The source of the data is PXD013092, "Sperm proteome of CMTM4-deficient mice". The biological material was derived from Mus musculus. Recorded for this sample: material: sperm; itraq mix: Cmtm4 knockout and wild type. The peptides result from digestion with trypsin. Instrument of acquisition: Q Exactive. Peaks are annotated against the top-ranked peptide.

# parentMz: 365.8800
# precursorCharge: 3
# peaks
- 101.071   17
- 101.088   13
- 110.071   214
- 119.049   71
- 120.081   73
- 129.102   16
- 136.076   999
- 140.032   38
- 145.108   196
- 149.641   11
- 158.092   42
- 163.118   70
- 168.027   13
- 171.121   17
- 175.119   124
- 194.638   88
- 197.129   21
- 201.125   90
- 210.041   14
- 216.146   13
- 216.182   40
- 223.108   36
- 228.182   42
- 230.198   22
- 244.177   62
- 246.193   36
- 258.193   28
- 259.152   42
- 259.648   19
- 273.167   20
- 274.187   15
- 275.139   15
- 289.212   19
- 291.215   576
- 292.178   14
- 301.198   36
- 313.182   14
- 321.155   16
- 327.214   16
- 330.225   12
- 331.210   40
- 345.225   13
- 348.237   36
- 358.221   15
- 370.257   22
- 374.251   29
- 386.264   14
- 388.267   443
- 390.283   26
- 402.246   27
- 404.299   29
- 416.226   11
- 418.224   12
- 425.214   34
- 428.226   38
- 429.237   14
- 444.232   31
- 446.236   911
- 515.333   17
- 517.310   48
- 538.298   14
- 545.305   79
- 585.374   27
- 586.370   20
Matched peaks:
291.215  y(1)
388.267  y(2)
194.638  y(2)^2+
244.177  b(1)
331.210  b(2)
446.236  b(3)
545.305  b(4)
274.187  y(1)-17
370.257  y(2)-18
418.224  y(6)-17^2+
428.226  b(3)-18
216.182  a(1)
517.310  a(4)
136.076  Y immonium
145.108  intact tag
Likeliest peptide: (+144.10)-VSDVYPK(+144.10), probability 0.95
Elemental formula: C45[13C]6H82N10[15N]2O14 | Theoretical neutral mass: 1094.6215 Da | Precursor error: -3.1 ppm | Share of listed intensity explained: 69% | Measured neutral mass: 1094.618 Da | Order not shown by the fragments: none